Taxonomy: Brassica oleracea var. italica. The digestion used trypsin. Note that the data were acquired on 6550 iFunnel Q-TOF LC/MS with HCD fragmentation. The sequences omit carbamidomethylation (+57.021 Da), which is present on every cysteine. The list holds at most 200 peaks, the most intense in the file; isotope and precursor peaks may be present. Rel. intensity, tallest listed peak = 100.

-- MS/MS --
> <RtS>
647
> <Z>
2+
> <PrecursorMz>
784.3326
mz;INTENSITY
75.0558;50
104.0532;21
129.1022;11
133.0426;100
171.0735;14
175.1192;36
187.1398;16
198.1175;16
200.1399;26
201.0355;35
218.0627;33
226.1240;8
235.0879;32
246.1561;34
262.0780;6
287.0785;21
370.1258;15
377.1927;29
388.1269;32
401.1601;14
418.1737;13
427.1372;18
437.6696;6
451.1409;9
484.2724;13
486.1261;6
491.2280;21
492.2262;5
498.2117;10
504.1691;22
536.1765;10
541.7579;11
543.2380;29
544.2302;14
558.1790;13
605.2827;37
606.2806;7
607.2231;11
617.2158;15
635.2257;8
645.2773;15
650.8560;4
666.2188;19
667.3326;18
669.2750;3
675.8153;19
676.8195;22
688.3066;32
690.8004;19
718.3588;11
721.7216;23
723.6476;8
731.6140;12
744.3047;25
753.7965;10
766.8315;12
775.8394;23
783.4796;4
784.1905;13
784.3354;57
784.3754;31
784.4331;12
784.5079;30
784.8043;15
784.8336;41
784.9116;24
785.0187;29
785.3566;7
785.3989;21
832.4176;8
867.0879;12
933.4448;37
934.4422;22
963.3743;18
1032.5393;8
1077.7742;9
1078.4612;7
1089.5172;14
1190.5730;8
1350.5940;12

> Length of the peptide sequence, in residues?
Length: 14 residues.

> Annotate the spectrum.
175.1192 y1; 246.1561 y2; 377.1927 y3; 605.2827 y5; 718.3588 y6; 832.4176 y7; 933.4448 y8; 1032.5393 y9; 1190.5730 y11; 675.8153 y12^2; 218.0627 b2; 635.2257 b6; 617.2158 b6-18; 775.8394 precursor-17^2; 418.1737 int CTGV; 104.0532 M immonium; 133.0426 C(cam) immonium; 606.2806 y5 M+1; 934.4422 y8 M+1

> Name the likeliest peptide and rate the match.
GCCTGVTNLNNMAR
Reliability: near certain

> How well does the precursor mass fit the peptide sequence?
Calc. m/z 784.3423, error -12.4 ppm.